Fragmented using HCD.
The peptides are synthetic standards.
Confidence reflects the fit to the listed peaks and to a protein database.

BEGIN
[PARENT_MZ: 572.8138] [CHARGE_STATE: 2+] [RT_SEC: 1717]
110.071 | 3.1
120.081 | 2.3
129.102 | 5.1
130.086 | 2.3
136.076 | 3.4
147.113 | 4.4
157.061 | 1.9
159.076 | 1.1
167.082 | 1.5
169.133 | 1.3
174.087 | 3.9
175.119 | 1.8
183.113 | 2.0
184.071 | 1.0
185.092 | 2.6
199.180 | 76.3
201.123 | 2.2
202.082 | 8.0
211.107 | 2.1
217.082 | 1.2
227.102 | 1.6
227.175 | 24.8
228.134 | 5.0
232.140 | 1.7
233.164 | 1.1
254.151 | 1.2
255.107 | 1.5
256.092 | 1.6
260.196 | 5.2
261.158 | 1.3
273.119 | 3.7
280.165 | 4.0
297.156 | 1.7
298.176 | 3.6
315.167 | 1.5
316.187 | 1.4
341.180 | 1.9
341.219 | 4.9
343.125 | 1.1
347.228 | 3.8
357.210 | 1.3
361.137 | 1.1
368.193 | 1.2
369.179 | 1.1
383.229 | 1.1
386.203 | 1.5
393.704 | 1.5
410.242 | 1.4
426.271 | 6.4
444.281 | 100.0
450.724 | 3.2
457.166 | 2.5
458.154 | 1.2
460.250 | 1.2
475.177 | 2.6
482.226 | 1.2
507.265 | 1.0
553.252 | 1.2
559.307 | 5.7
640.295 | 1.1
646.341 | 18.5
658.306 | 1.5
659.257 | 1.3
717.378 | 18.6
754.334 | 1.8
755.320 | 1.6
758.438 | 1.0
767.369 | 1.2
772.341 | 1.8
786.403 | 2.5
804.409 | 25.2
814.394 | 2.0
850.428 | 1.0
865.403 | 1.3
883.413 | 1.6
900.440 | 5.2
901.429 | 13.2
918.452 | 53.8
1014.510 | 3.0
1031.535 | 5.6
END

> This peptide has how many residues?
It has 11 residues.

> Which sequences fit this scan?
LLNSASDPSLK
How sure: 0.99
Other possibilities: none found

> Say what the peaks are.
ion	m/z
y4	444.281
a2	199.180
y9	918.452
y8	804.409
b2	227.175
y7	717.378
y6	646.341
y9-NH3	901.429
int. NS	202.082
y4-H2O	426.271
y5	559.307
y10	1031.535
y9-H2O	900.440
y2	260.196
y1-H2O	129.102
int. LN	228.134
b3	341.219
y1	147.113
int. PSL-H2O	280.165
int. NS-CO	174.087
y3	347.228
int. NSA	273.119
int. PSL	298.176
y9-H2O++	450.724
y10-NH3	1014.510
int. PS	185.092
y8-H2O	786.403
y1-NH3	130.086
int. SL	201.123
int. SL-H2O	183.113
int. LNS-H2O	297.156
int. NSA-H2O	255.107
int. LNSA	386.203
int. LNS	315.167
int. PS-H2O	167.082
y8-H2O++	393.704
b4-H2O	410.242
int. SA	159.076
int. SASD	361.137
int. NS-H2O	184.071
y10-H2O++	507.265

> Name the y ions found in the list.
y1, y2, y3, y4, y5, y6, y7, y8, y9 and y10.

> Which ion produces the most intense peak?
m/z 444.281, ion y4, the last 4 residues (PSLK), charge 1+.

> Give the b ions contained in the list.
b2 and b3.

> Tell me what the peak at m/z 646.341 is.
That's y6 at m/z 646.341, in other words the last 6 residues (SDPSLK), charge 1+.